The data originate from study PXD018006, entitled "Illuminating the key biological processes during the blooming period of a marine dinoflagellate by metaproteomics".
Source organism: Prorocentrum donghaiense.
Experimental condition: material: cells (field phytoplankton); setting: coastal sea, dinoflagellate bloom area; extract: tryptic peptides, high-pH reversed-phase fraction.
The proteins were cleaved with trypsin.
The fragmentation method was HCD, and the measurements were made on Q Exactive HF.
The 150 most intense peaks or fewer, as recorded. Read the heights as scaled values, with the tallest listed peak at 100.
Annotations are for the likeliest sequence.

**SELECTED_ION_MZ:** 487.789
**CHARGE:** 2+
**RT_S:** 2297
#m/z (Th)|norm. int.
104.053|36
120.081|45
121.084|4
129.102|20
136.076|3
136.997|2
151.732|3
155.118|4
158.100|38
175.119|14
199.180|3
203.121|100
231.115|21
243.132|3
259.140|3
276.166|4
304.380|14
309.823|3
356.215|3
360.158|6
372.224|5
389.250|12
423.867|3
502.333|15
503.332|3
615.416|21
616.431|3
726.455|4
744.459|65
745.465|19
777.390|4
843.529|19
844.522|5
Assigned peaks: 104.05 immonium M, 175.12 y1, 203.12 a2, 231.12 b2, 243.13 int EL, 259.14 y2-17, 276.17 y2, 356.22 int ELI, 360.16 b3, 372.22 y3-17, 389.25 y3, 502.33 y4, 503.33 y4+i, 615.42 y5, 726.46 y6-18, 744.46 y6, 745.47 y6+i, 843.53 y7
Sequences that fit:
1. MVELILTR	0.99
Modified residues: none; Formula: C43H79N11O12S; Calculated monoisotopic mass: 973.5630 Da; Explained intensity: 70%; Cleavages seen: 7 of 7; Neutral mass: 973.563 Da